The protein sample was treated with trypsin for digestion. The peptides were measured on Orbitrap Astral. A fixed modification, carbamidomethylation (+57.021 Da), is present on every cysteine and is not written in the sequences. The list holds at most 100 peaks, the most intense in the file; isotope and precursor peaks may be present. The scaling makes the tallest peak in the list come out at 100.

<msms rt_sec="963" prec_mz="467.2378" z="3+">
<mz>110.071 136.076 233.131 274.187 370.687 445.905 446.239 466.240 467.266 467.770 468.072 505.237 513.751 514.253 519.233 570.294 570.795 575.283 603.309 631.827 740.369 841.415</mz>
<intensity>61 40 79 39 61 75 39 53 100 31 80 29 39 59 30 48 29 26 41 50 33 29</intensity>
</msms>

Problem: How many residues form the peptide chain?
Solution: It has 12 residues.

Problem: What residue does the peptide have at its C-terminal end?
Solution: R, that is, arginine.

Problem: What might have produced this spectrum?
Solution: M[+15.9949]LINATHAEEVR
Match confidence: near certain, 99%

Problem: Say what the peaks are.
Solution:
y2 274.19
y5 603.31
y6 740.37
y6^2+ 370.69
y7 841.42
y9^2+ 513.75
y10^2+ 570.29
y9-17^2+ 505.24
a2 233.13
prec-64^3+ 445.91
imm. H 110.07
prec-64^3+ isotope 446.24
y10^2+ isotope 570.80

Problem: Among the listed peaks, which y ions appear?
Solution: y2, y5, y6, y7, y9 and y10.

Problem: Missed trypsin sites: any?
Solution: Count: 0.

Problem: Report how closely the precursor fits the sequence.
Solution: With a calculated m/z of 467.2381, the error comes to -0.7 ppm.